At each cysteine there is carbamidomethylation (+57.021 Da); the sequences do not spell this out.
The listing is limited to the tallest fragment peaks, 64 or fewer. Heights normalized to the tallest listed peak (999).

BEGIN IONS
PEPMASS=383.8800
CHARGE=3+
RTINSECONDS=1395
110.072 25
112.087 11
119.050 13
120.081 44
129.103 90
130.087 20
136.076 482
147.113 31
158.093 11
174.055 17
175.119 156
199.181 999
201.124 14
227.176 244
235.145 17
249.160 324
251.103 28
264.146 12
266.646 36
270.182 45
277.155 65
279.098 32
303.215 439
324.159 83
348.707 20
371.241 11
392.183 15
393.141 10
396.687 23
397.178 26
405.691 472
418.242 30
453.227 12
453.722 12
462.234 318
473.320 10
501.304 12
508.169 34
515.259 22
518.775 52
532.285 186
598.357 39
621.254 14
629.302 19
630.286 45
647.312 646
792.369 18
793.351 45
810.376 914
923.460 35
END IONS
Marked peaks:
175.12  y1
303.22  y2
418.24  y3
532.29  y4
266.65  y4 2+
647.31  y5
324.16  y5 2+
810.38  y6
405.69  y6 2+
923.46  y7
462.23  y7 2+
518.78  y8 2+
227.18  b2
158.09  y1-NH3
515.26  y4-NH3
629.30  y5-H2O
630.29  y5-NH3
792.37  y6-H2O
793.35  y6-NH3
396.69  y6-H2O 2+
397.18  y6-NH3 2+
453.23  y7-H2O 2+
453.72  y7-NH3 2+
199.18  a2
249.16  int IY-CO
251.10  int YD-CO
277.16  int IY
279.10  int YD
392.18  int IYD
393.14  int YDN
508.17  int YDNN[+0.9840]
112.09  immonium R-NH3
136.08  immonium Y
Candidate: LLIYDNN[+0.9840]KR
Confidence: near certain
Calculated mass: 1148.6190 Da; Backbone bonds with an ion: 8 of 8; From protein: Immunoglobulin lambda variable 1-51 (IGLV1-51, P01701); Measured neutral mass: 1148.618 Da; Stretches of unproven order: none

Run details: The biological material was derived from Homo sapiens. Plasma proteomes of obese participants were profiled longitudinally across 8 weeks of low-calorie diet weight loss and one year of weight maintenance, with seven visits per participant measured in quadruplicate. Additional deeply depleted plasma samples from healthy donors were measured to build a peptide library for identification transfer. Experimental condition: material: blood plasma; clinical group: obesity; extract: undepleted plasma digest. Protein digestion was performed with trypsin. The experiment used HCD for fragmentation.